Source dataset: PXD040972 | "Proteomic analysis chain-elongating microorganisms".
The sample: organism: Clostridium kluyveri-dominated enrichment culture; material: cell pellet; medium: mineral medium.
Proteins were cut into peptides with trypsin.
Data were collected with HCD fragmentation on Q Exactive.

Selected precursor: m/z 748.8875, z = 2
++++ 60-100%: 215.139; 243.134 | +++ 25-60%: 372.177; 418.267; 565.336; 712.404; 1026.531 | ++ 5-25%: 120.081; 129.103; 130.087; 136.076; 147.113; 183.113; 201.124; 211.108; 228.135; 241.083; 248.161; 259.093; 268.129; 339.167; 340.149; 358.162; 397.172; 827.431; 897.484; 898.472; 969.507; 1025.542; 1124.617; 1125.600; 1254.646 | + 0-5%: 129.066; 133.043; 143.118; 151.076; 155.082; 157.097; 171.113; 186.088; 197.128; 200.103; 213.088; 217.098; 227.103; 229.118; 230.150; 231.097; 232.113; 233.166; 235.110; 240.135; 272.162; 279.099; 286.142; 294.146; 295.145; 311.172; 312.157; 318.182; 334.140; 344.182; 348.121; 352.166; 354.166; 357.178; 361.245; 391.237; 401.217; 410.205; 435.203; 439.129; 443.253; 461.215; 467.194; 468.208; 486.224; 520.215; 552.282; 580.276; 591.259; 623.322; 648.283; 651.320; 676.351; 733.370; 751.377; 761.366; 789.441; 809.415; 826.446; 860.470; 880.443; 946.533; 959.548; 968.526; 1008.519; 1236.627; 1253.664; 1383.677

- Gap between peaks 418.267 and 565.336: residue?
  The gap amounts to 147.069; the matching residue is phenylalanine (F) at residue mass 147.068.

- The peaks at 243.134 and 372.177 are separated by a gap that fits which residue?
  The difference is 129.043, which corresponds to glutamate (E), residue mass 129.043.

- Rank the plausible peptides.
  IEEVGAAN[+0.9840]FFGITK
Conf.: 0.98
Alternatives: none

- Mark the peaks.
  {"243.134": "b2", "215.139": "a2", "372.177": "b3", "1026.531": "y10", "712.404": "y6", "565.336": "y5", "418.267": "y4", "248.161": "y2", "898.472": "y8", "827.431": "y7", "259.093": "internal-EE", "201.124": "internal-EV-CO", "1125.600": "y11", "129.103": "y1-H2O", "120.081": "immonium F", "969.507": "y9", "211.108": "internal-EV-H2O", "147.113": "y1", "1254.646": "y12", "241.083": "internal-EE-H2O", "340.149": "internal-EEV-H2O", "358.162": "internal-EEV", "130.087": "y1-NH3", "228.135": "internal-VGA", "268.129": "internal-EVG-H2O", "230.150": "y2-H2O", "229.118": "internal-EV", "143.118": "internal-GI-CO", "361.245": "y3", "231.097": "internal-EE-CO", "344.182": "a3", "352.166": "internal-FFG", "1008.519": "y10-H2O", "467.194": "internal-N[+0.9840]FFG", "354.166": "b3-H2O", "157.097": "internal-VG", "318.182": "internal-FGI", "129.066": "internal-GA", "272.162": "internal-GIT", "295.145": "internal-FF", "286.142": "internal-EVG", "357.178": "internal-EVGA", "1383.677": "y13", "200.103": "internal-GAA", "1236.627": "y12-H2O", "171.113": "internal-GI", "809.415": "y7-H2O", "334.140": "internal-AN[+0.9840]F"}

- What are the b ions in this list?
  b2 and b3.